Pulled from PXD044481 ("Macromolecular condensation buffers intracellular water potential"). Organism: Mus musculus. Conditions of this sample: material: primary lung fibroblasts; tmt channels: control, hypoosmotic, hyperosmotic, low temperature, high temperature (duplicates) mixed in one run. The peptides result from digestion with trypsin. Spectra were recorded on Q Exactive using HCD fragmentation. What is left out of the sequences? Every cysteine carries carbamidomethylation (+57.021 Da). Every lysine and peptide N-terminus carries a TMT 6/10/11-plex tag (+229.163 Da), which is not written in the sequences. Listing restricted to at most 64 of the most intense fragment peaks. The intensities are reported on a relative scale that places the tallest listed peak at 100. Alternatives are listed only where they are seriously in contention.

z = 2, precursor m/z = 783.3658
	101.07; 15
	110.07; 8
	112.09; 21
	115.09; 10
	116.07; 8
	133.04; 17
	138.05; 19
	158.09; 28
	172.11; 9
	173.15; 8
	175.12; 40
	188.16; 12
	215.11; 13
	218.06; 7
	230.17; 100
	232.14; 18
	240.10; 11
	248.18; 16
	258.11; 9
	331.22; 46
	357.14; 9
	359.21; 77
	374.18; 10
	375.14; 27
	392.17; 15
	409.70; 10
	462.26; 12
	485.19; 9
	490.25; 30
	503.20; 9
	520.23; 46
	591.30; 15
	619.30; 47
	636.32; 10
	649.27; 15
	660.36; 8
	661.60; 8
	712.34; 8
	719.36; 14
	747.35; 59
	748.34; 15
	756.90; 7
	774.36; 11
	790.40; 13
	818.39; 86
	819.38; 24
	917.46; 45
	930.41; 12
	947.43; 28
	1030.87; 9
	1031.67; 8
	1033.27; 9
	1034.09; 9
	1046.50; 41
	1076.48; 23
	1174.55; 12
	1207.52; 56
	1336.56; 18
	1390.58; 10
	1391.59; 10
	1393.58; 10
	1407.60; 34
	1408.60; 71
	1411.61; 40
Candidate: EMEQAVEQCGR
P(correct): 0.99
Other contenders: n/a
Chemical formula: C59[13C]4H105N18[15N]O23S2
Monoisotopic mass: 1564.7177 Da
Precursor error: -0.4 ppm
Explained intensity: 73%
Bond coverage: 10 of 10
Protein match: Inhibitor of nuclear factor kappa-B kinase subunit beta (Ikbkb, O88351)
Location: 516-526
Organism: Mus musculus
Observed mass: 1564.717 Da
Stretches of unproven order: none
Assigned peaks:
	101.07; 15 (immonium Q)
	110.07; 8 (none)
	112.09; 21 (immonium R-NH3)
	115.09; 10 (none)
	116.07; 8 (none)
	133.04; 17 (immonium C(cam))
	138.05; 19 (none)
	158.09; 28 (y(1)-NH3)
	172.11; 9 (none)
	173.15; 8 (none)
	175.12; 40 (y(1))
	188.16; 12 (none)
	215.11; 13 (y(2)-NH3)
	218.06; 7 (int(CG))
	230.17; 100 (cleaved tag)
	232.14; 18 (y(2))
	240.10; 11 (int(EQ-H2O))
	248.18; 16 (none)
	258.11; 9 (int(EQ))
	331.22; 46 (a(1))
	357.14; 9 (none)
	359.21; 77 (b(1))
	374.18; 10 (none)
	375.14; 27 (y(3)-NH3)
	392.17; 15 (y(3))
	409.70; 10 (none)
	462.26; 12 (a(2))
	485.19; 9 (none)
	490.25; 30 (b(2))
	503.20; 9 (y(4)-NH3)
	520.23; 46 (y(4))
	591.30; 15 (a(3))
	619.30; 47 (b(3))
	636.32; 10 (none)
	649.27; 15 (y(5))
	660.36; 8 (none)
	661.60; 8 (none)
	712.34; 8 (none)
	719.36; 14 (a(4))
	747.35; 59 (b(4))
	748.34; 15 (y(6))
	756.90; 7 (none)
	774.36; 11 (precursor-H2O²⁺)
	790.40; 13 (a(5))
	818.39; 86 (b(5))
	819.38; 24 (y(7))
	917.46; 45 (b(6))
	930.41; 12 (y(8)-NH3)
	947.43; 28 (y(8))
	1030.87; 9 (none)
	1031.67; 8 (none)
	1033.27; 9 (none)
	1034.09; 9 (none)
	1046.50; 41 (b(7))
	1076.48; 23 (y(9))
	1174.55; 12 (b(8))
	1207.52; 56 (y(10))
	1336.56; 18 (none)
	1390.58; 10 (none)
	1391.59; 10 (none)
	1393.58; 10 (none)
	1407.60; 34 (none)
	1408.60; 71 (none)
	1411.61; 40 (none)